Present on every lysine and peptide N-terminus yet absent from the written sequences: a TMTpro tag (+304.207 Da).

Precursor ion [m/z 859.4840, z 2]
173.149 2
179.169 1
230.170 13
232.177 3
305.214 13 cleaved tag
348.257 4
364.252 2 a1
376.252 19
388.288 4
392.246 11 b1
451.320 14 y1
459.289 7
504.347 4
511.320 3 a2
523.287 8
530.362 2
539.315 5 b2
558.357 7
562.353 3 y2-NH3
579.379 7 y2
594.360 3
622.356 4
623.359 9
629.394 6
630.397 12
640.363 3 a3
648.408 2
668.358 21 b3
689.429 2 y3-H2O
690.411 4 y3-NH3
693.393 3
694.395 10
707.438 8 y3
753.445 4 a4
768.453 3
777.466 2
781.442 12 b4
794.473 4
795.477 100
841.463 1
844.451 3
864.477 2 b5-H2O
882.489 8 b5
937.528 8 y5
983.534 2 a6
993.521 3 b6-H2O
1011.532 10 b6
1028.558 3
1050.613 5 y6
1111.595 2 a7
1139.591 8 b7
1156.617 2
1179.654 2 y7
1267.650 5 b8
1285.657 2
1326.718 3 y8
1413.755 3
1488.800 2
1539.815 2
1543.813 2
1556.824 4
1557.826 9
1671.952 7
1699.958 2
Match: SFELTEQQK
Assignment confidence: 0.99
Precursor mass error: -0.5 ppm
Share of listed intensity explained: 38%
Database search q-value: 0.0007
Source protein: Medium-chain specific acyl-CoA dehydrogenase, mitochondrial (Acadm, P45952)
Protein positions: 38-46
Taxon: Mus musculus
Neutral mass: 1716.953 Da
Residues the ladder does not order: none

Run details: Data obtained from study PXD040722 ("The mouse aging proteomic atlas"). Organism: Mus musculus. Experimental condition: strain: C57BL/6J; genotype: wild type; mixed in run: ages 6, 15, 24 and 30 months. Enzyme used for proteolysis: trypsin. The mass spectrometer was Orbitrap Fusion Lumos.